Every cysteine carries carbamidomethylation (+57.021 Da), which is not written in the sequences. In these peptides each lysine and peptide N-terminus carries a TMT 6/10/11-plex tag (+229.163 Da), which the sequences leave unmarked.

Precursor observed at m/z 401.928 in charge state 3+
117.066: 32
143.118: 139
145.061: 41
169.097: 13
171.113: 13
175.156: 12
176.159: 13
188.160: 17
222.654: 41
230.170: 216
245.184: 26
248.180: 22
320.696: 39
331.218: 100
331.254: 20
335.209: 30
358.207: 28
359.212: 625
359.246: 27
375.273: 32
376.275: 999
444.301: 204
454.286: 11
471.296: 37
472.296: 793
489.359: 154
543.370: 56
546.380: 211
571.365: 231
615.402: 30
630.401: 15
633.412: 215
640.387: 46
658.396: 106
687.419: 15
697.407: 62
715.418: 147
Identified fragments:
y(1): 376.275
y(2): 489.359
y(2)++: 245.184
y(3): 546.380
y(4): 633.412
b(1): 359.212
b(2): 472.296
b(3): 571.365
b(4): 658.396
b(5): 715.418
y(1)-NH3: 359.246
y(4)-H2O: 615.402
b(2)-H2O: 454.286
b(4)-H2O: 640.387
b(5)-H2O: 697.407
a(1): 331.218
a(2): 444.301
a(3): 543.370
a(4): 630.401
a(5): 687.419
internal-SG-CO: 117.066
internal-GL-CO: 143.118
internal-SG: 145.061
internal-GL: 171.113
cleaved tag: 230.170
Shortlist: {"EIVSGLK": "80%", "ELVSGIK": "20%"}

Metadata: Sample source (organism): Gallus gallus. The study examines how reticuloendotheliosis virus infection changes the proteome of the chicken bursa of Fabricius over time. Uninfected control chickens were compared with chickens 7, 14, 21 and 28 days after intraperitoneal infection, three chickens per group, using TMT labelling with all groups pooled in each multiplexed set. The protease used was trypsin. Fragmentation: HCD; instrument: Q Exactive Plus.